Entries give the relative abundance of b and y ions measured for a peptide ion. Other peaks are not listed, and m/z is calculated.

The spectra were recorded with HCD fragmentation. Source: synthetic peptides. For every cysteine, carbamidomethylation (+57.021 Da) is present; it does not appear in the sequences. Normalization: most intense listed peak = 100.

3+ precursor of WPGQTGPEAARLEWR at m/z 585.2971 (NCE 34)
175.119 12 y1
284.139 5 b2
341.161 3 b3
361.198 39 y2
451.254 12 y7 2+
490.241 1 y3
564.301 13 y9 2+
592.812 46 y10 2+
603.325 3 y4
643.336 45 y11 2+
707.365 32 y12 2+
735.876 78 y13 2+
784.402 100 y14 2+

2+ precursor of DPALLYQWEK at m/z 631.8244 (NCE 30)
147.113 7 y1
213.087 34 b2
276.155 5 y2
284.124 100 b3
397.208 34 b4
433.724 1 y6 2+
462.235 22 y3
510.292 17 b5
574.311 9 y9 2+
590.293 13 y4
673.356 4 b6
753.357 60 y5
801.414 2 b7
866.441 86 y6
979.525 49 y7
987.493 1 b8
1050.562 28 y8

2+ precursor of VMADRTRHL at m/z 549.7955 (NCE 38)
231.116 53 b2
269.161 74 y2
341.709 80 y5 2+
415.719 100 b7 2+
484.248 40 b8 2+
526.310 21 y4
830.430 40 b7

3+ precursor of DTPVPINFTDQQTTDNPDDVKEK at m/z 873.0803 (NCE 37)
147.113 12 y1
217.082 38 b2
276.155 40 y2
314.135 33 b3
404.250 71 y3
413.203 15 b4
415.716 9 y7 2+
503.319 56 y4
618.346 39 y5
733.373 11 y6
830.425 100 y7
944.468 66 y8
1059.495 25 y9
1103.019 8 y19 2+
1160.543 28 y10
1261.591 40 y11
1389.649 12 y12
1632.735 10 y14
1733.782 6 y15
1994.894 4 y17

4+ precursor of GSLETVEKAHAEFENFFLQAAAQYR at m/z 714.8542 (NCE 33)
175.119 49 y1
258.145 11 b3
338.182 15 y2
387.187 11 b4
466.241 19 y3
488.235 9 b5
537.278 57 y4
608.315 85 y5
679.352 100 y6
700.346 13 b13 2+
764.868 23 b14 2+
790.394 27 y20 3+
807.411 96 y7
821.889 70 b15 2+
844.441 17 b8
895.423 59 b16 2+
920.495 34 y8
968.957 22 b17 2+

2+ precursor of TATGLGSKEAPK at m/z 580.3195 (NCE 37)
147.113 13 y1
173.092 84 b2
244.166 65 y2
274.140 10 b3
315.203 29 y3
330.190 1 y6 2+
331.161 10 b4
358.701 8 y7 2+
415.243 19 y8 2+
443.753 25 y9 2+
444.245 22 y4
494.277 50 y10 2+
529.796 11 y11 2+
572.340 11 y5
659.372 14 y6
716.394 100 y7
829.478 22 y8
845.436 6 b9
886.499 52 y9
916.473 9 b10
987.547 44 y10
1058.584 3 y11

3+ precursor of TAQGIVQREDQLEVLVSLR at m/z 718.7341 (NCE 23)
173.092 24 b2
175.119 8 y1
288.203 10 y2
301.151 15 b3
343.732 2 y6 2+
358.172 13 b4
375.235 27 y3
408.253 2 y7 2+
464.795 5 y8 2+
471.256 20 b5
474.303 53 y4
528.824 2 y9 2+
549.781 8 b10 2+
570.325 8 b6
587.388 63 y5
613.810 37 b11 2+
670.352 39 b12 2+
686.456 56 y6
728.910 12 y12 2+
734.873 73 b13 2+
784.407 48 b14 2+
792.939 32 y13 2+
815.499 49 y7
840.949 22 b15 2+
842.473 86 y14 2+
890.484 11 b16 2+
899.015 20 y15 2+
927.526 100 y16 2+
934.000 5 b17 2+
983.527 9 b9
991.555 38 y17 2+
1056.641 5 y9
1098.554 4 b10
1226.612 5 b11
1339.696 2 b12

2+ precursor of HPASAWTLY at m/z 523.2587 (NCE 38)
182.081 100 y1
235.119 59 b2
295.165 21 y2
306.156 14 b3
325.656 2 b6 2+
376.180 2 b7 2+
393.188 6 b4
464.225 14 b5
650.305 21 b6
751.352 19 b7
864.436 3 b8

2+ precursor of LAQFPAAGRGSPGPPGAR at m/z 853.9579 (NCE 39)
175.119 71 y1
185.128 57 b2
313.187 100 b3
400.230 10 y4
497.283 25 y5
554.305 15 y6
624.334 47 y14 2+
651.357 64 y7
697.868 30 y15 2+
738.389 12 y8
795.411 46 y9
1056.558 15 b11
1210.633 21 b13
1247.660 19 y14

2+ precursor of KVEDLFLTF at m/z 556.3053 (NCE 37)
166.086 100 y1
228.171 3 b2
267.134 71 y2
357.213 10 b3
380.218 1 y3
472.240 17 b4
473.766 1 b8 2+
527.286 1 y4
585.324 28 b5
732.393 39 b6
845.477 13 b7
946.524 2 b8